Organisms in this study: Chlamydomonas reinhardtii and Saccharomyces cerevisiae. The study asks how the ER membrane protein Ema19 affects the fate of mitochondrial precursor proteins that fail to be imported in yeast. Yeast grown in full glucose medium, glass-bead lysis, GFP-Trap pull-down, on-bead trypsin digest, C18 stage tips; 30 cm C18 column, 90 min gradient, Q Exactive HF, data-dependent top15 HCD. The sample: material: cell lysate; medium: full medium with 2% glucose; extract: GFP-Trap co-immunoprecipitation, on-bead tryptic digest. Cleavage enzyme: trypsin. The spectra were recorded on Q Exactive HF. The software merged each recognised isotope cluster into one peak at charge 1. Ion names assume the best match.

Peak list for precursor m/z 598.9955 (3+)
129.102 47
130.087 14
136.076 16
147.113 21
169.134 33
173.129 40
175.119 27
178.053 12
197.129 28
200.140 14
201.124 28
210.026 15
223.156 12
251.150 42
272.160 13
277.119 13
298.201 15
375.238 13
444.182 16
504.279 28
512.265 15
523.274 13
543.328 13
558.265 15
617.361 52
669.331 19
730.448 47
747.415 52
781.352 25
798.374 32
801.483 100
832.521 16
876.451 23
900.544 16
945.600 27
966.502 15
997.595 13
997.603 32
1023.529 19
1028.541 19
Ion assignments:
m/z 175.119: y1
m/z 375.238: y3
m/z 504.279: y4
m/z 617.361: y5
m/z 730.448: y6
m/z 801.483: y7
m/z 900.544: y8
m/z 997.603: y9
m/z 444.182: b3
m/z 669.331: b5
m/z 798.374: b6
m/z 781.352: b6-NH3
m/z 169.134: PV-CO internal
m/z 173.129: TV-CO internal
m/z 197.129: PV internal
m/z 201.124: TV internal
Suggested sequence: [Carbamyl]-DREPKEPVALIETVR [moderate, 75%]
Neutral mass: 1793.965 Da